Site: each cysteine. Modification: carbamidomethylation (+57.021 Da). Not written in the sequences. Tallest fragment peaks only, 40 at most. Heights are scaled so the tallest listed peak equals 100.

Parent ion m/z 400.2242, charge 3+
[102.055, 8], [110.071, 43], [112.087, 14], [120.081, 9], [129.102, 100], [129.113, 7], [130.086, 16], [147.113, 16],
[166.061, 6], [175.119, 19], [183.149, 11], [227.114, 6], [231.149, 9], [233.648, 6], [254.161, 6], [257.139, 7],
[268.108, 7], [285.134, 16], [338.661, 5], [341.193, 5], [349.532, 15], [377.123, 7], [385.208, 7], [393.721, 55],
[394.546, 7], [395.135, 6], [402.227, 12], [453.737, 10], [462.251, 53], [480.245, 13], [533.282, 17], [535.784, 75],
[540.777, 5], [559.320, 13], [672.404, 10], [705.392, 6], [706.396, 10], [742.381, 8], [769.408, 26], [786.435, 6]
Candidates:
  KFHPRPNFR (high)
Chemical formula: C56H83N19O11
Precursor error: -1.0 ppm
Protein match: Filamin-C (FLNC, Q14315)
Peak assignments:
- y1 +R, 175.119
- y4 +PNF, 533.282
- y6 +PR, 786.435
- y6^2, 393.721
- y7^2 +H, 462.251
- y8^2 +F, 535.784
- y6-17, 769.408
- y6-17^2, 385.208
- y7-17^2, 453.737
- parent-17^3, 394.546
- internal PR, 254.161
- internal FH-28, 257.139
- internal FH, 285.134
- imm(H), 110.071
- imm(R-17), 112.087
- imm(F), 120.081
- imm(R), 129.113

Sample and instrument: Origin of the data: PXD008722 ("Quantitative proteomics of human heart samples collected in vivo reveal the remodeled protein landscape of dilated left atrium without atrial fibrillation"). Derived from Homo sapiens. Conditions of this sample: material: right atrium biopsy; clinical group: mitral valve regurgitation; fraction: 3. The enzyme used for digestion was trypsin. Setup: Q Exactive, HCD.